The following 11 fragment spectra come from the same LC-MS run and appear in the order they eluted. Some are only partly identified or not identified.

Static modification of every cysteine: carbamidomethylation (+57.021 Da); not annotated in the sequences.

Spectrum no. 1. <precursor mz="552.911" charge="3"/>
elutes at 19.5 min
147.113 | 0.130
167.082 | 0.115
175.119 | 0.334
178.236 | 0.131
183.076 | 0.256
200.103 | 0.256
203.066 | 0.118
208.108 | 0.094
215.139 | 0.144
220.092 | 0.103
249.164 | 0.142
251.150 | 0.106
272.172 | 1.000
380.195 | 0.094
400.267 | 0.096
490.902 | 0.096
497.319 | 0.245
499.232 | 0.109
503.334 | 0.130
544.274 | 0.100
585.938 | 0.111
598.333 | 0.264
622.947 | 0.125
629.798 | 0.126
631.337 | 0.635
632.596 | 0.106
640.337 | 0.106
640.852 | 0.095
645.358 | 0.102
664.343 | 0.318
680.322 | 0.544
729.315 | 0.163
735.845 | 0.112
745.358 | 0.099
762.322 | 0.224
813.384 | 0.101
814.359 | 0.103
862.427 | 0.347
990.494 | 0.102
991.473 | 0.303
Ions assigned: 272.172: y2, 680.322: y12-H3PO4²⁺, 175.119: y1, 664.343: y6-H3PO4, 183.076: b2-NH3, 200.103: b2, 762.322: y6, 729.315: y12²⁺, 629.798: y11-H3PO4²⁺, 220.092: y3²⁺
Best match: AQTTARVS(+79.97)PPES(+79.97)PR
Confidence: 85%
Not ruled out: none close
Modified residues: phosphorylation on S8 and phosphorylation on S12
Calculated monoisotopic mass: 1655.7070 Da

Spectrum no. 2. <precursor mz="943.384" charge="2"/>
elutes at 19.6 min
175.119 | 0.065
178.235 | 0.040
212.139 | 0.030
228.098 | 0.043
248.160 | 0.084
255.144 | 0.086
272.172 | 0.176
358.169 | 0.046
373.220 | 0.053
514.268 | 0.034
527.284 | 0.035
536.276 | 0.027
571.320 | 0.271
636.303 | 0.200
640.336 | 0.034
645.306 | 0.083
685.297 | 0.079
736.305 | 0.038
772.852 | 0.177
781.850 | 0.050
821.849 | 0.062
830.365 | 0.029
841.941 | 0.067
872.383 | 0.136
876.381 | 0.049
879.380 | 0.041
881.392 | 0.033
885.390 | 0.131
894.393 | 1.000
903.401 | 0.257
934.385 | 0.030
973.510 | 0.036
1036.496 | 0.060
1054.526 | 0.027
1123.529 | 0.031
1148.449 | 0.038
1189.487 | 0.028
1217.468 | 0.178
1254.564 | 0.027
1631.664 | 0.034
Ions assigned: 894.393: prec-H3PO4²⁺, 571.320: y5, 636.303: y11-H3PO4²⁺, 1217.468: b12-H3PO4, 772.852: y14-H3PO4²⁺, 272.172: y2, 255.144: y2-NH3, 685.297: y11²⁺, 175.119: y1, 821.849: y14²⁺, 373.220: y3, 1148.449: b11, 640.336: y6-H3PO4, 934.385: prec-H2O²⁺, 830.365: y15-H3PO4²⁺
Best match: AGDSADMSPCRS(+79.97)PTTPR
Confidence: 80%
Not ruled out: AGDSADMS(+79.97)PCRSPTTPR (20%)

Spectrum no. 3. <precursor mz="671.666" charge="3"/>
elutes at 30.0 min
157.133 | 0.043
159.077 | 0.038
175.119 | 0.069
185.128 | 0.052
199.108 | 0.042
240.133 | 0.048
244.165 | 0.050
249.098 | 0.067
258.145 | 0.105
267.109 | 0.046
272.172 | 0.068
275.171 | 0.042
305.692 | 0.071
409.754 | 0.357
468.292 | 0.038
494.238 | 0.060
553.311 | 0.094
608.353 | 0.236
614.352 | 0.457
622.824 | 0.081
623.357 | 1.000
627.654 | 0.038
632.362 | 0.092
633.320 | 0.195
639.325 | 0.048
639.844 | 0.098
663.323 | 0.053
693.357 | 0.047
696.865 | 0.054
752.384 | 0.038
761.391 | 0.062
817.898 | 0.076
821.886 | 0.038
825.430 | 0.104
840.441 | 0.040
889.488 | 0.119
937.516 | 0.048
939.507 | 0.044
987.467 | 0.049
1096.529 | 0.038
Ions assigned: 258.145: b3, 240.133: b3-H2O, 275.171: y2, 159.077: b2, 1096.529: y9, 821.886: y14²⁺
Best match: TGVIQTSTEQSFSKEDQK
Confidence: 90%
Not ruled out: none close
Modified residues: none
Calculated monoisotopic mass: 2011.9698 Da

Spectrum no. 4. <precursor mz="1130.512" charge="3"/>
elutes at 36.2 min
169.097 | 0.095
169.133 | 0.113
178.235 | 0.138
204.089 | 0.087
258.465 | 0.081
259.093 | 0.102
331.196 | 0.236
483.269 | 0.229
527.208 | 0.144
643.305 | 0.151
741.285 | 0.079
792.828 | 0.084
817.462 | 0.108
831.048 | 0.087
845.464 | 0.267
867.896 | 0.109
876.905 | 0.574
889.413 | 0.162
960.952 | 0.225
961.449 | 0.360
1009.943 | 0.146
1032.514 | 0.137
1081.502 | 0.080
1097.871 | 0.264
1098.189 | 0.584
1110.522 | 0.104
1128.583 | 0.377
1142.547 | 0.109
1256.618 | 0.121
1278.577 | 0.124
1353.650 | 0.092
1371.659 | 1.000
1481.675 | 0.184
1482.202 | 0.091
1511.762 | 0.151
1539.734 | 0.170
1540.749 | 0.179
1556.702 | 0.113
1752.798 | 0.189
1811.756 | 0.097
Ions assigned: 1371.659: b15, 876.905: y17-H3PO4²⁺, 1128.583: b12, 961.449: y19-H3PO4²⁺+i, 845.464: b9, 1097.871: prec-H3PO4³⁺, 331.196: y3, 483.269: b5, 960.952: y19-H3PO4²⁺, 1752.798: y17-H3PO4, 1540.749: b17+i, 1539.734: b17, 643.305: y7-H3PO4, 1511.762: a17, 1009.943: y19²⁺, 527.208: PADGAD internal, 1256.618: b14, 1556.702: y15-H3PO4, 259.093: EE internal, 169.097: AP internal, 1353.650: b28²⁺, 741.285: y7
Best match: ASAPRPPPAPADGADPAPVEESEARPDGEGS(+79.97)PSK
Confidence: 85%
Not ruled out: none close
Modified residues: phosphorylation on S31
Calculated monoisotopic mass: 3388.5209 Da

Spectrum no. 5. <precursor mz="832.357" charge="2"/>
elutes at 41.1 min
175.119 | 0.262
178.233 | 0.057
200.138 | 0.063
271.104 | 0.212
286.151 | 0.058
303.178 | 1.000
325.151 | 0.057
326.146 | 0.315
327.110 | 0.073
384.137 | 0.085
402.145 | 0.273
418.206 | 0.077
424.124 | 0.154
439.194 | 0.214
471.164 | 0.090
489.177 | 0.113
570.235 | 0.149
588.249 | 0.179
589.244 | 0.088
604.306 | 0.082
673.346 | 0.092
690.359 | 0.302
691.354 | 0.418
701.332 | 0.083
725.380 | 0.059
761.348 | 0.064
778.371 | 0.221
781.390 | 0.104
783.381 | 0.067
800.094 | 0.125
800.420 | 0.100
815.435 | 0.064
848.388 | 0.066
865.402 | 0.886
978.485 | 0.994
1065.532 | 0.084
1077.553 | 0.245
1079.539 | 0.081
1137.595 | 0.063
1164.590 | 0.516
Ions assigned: 303.178: y2, 978.485: y9, 865.402: y8, 1164.590: y11, 402.145: b5-H3PO4, 175.119: y1, 1077.553: y10, 778.371: y7, 271.104: b4-H3PO4, 588.249: b7-H3PO4, 489.177: b6-H3PO4, 701.332: b8-H3PO4, 604.306: y5, 418.206: y3, 761.348: y7-NH3, 286.151: y2-NH3
Best match: SGS(+79.97)GMSVISSSSVDQR
Confidence: 60%
Not ruled out: S(+79.97)GSGMSVISSSSVDQR (35%)

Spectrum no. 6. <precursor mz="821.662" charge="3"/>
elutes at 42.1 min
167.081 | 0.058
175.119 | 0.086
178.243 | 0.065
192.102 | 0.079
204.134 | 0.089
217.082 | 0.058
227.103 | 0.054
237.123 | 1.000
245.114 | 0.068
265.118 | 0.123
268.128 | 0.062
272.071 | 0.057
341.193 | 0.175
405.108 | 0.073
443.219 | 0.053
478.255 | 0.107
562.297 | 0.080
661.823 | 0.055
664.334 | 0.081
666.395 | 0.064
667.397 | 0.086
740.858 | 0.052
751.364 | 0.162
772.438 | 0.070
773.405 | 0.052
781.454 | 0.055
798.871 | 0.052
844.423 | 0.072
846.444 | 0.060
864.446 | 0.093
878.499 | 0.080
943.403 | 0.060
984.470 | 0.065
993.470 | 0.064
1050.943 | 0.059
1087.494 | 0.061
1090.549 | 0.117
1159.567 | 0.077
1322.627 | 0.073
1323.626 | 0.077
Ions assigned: 237.123: a2, 341.193: y3, 751.364: y6, 265.118: b2, 1090.549: y9, 478.255: y4, 864.446: y7, 204.134: y2, 664.334: y5, 1159.567: y10-H3PO4, 1323.626: y11-H3PO4+i, 1322.627: y11-H3PO4, 405.108: CED internal, 846.444: y7-H2O, 1050.943: y18-H3PO4²⁺, 217.082: SE internal, 661.823: y11-H3PO4²⁺, 227.103: PE internal, 740.858: y13-H3PO4²⁺
Best match: TYSECEDGTYS(+79.97)PEISWHHGK
Confidence: 99%
Not ruled out: none close
Modified residues: phosphorylation on S11
Calculated monoisotopic mass: 2461.9522 Da

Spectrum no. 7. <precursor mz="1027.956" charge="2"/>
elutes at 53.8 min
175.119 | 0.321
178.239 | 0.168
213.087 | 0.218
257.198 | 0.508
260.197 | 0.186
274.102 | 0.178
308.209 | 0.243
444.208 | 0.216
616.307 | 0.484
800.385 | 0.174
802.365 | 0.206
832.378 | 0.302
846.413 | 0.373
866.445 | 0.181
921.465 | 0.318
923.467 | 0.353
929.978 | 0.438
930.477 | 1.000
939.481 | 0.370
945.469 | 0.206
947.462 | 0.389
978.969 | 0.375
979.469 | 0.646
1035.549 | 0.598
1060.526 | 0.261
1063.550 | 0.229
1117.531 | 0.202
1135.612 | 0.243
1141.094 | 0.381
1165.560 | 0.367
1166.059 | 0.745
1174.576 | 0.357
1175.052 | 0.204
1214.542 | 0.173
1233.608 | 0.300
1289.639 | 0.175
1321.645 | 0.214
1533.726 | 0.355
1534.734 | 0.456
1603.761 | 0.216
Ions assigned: 979.469: prec-H3PO4²⁺+i, 257.198: b2, 1534.734: y14-H3PO4+i, 947.462: y9-H3PO4, 978.969: prec-H3PO4²⁺, 846.413: y8-H3PO4, 1174.576: y11-H3PO4, 1533.726: y14-H3PO4, 1060.526: y10-H3PO4, 1321.645: y12-H3PO4, 260.197: y2
Best match: KKS(+79.97)PDFNLTGSQS(+79.97)NMLK
Confidence: 60%
Not ruled out: KKS(+79.97)PDFNLTGS(+79.97)QSNMLK (35%)

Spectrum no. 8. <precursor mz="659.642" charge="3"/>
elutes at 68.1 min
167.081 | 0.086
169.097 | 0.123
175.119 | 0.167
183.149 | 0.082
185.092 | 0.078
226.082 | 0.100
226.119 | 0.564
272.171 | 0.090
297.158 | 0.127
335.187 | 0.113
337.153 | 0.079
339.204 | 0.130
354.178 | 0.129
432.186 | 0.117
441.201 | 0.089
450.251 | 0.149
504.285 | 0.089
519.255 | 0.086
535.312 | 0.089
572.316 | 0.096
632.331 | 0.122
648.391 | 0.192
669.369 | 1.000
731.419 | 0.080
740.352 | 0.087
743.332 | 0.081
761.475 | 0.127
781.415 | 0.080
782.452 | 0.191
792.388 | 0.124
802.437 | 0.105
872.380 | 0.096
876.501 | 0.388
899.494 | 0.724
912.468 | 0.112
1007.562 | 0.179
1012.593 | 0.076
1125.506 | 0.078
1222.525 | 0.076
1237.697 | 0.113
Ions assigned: 669.369: y6, 782.452: y7, 1007.562: y9, 175.119: y1, 339.204: PQL internal, 297.158: PQA internal, 432.186: b4-H3PO4, 335.187: y6²⁺, 572.316: y5, 872.380: b8-H3PO4, 504.285: y9²⁺, 743.332: b7-H3PO4
Best match: S(+79.97)QSFPDVEPQLPQAPTR
Confidence: 70%
Not ruled out: SQS(+79.97)FPDVEPQLPQAPTR (20%)

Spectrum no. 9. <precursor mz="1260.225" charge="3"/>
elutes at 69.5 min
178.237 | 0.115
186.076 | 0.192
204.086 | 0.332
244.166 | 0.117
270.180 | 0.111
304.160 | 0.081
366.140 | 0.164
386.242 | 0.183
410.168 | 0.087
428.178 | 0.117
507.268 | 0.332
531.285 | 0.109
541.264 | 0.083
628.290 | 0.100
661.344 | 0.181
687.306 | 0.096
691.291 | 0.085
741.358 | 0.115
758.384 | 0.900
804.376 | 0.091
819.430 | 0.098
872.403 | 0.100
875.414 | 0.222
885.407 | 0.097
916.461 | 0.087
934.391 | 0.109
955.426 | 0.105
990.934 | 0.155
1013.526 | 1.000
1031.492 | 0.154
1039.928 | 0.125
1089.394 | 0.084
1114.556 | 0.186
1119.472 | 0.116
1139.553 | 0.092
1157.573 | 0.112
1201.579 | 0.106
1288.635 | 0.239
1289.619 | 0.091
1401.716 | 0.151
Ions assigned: -
Best match: unassigned

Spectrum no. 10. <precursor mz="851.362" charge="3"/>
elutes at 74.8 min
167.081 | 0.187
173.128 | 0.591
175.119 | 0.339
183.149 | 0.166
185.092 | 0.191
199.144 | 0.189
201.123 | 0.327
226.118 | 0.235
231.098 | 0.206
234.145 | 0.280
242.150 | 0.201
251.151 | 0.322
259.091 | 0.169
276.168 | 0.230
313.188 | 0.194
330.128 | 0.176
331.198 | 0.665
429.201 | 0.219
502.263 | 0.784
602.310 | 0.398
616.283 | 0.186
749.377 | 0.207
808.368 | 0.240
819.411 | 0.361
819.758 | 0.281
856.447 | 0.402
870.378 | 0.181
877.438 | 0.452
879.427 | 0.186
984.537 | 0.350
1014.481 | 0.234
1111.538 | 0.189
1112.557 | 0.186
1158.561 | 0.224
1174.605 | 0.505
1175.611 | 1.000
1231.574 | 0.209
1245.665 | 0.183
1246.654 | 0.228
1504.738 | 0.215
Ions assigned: 173.128: a2, 877.438: y7, 602.310: y5, 175.119: y1, 201.123: b2, 1014.481: y8, 1158.561: y10, 749.377: y6
Best match: SICT(+79.97)LQIT(+79.97)DTTGSHQFPAMQR
Confidence: 20%
Not ruled out: SICT(+79.97)LQITDT(+79.97)TGSHQFPAMQR (15%); SICT(+79.97)LQITDTT(+79.97)GSHQFPAMQR (15%); SICTLQIT(+79.97)DTT(+79.97)GSHQFPAMQR (10%)

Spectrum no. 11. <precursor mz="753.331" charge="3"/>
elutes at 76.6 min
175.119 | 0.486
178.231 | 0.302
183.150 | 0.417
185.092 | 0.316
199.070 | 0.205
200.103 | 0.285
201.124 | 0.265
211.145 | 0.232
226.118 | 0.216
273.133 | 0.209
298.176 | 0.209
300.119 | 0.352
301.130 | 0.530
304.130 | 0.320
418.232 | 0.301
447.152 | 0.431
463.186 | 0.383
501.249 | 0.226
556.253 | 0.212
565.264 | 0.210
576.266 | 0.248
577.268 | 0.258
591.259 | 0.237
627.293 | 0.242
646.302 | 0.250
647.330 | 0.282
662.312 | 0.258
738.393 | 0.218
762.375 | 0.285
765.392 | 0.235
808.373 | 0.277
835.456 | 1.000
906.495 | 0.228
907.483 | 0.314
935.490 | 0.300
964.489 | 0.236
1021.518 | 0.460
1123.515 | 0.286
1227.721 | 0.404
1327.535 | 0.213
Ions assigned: 835.456: y7, 301.130: b2, 1021.518: y9, 463.186: PSDY internal, 300.119: PSD internal, 418.232: y7²⁺, 808.373: b7, 576.266: PSDYI internal, 627.293: b6-H2O, 906.495: y8, 501.249: b4, 738.393: y6, 273.133: a2
Best match: HYTVGSYDS(+79.97)FDAPSDYIIK
Confidence: 40%
Not ruled out: HYTVGS(+79.97)YDSFDAPSDYIIK (25%); HYTVGSY(+79.97)DSFDAPSDYIIK (20%)

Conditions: The sample is from Mus musculus. Sample conditions: strain: C57; material: sensorimotor cortex homogenate; treatment: alpha-synuclein preformed fibrils; time: 3 months post-injection; extract: phosphopeptide enrichment (PolyMAC). Protease used: trypsin. Instrument: Orbitrap Fusion Lumos, HCD.